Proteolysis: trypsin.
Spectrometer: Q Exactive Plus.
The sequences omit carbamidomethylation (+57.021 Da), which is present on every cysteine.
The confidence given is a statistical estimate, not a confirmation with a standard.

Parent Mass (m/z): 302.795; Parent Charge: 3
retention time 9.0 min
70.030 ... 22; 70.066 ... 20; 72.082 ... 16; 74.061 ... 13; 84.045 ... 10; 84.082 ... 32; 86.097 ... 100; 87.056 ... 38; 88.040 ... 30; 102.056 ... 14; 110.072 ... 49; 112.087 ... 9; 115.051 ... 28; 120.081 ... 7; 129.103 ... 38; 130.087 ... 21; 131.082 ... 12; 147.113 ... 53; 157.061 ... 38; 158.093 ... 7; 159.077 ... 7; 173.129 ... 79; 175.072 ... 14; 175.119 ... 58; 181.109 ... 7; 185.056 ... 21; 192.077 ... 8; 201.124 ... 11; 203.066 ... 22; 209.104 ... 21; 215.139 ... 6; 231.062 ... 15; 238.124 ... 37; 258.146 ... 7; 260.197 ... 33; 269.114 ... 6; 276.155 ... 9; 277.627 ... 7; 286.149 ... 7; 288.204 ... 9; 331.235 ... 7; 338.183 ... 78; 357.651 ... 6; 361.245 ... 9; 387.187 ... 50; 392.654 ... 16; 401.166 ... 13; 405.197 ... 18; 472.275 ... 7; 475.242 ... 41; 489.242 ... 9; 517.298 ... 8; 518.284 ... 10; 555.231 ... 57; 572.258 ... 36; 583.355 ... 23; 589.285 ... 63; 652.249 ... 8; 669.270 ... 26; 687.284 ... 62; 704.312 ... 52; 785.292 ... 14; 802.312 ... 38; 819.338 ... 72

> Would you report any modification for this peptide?
None.

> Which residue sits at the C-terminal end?
Arginine [R].

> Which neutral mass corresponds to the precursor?
Evaluating 3 × (m/z − 1.00728) gives 905.363 Da.

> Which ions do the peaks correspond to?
{"y1 +R": 175.119, "y2 +Y": 338.183, "y3 +H": 475.242, "y3(2+)": 238.124, "y4 +N": 589.285, "y5 +D": 704.312, "y6 +D": 819.338, "b2 +SD": 203.066, "y1-NH3": 158.093, "y4-NH3": 572.258, "y5-NH3": 687.284, "y6-NH3": 802.312, "y6-H2O(2+)": 401.166, "b2-H2O": 185.056, "a2": 175.072, "immonium N": 87.056, "immonium D": 88.040, "immonium H": 110.072, "immonium R-NH3": 112.087}

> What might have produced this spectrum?
SDDNHYR
Conf.: 99%
Other contenders: none in contention

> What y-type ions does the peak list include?
y1, y2, y3, y4, y5 and y6.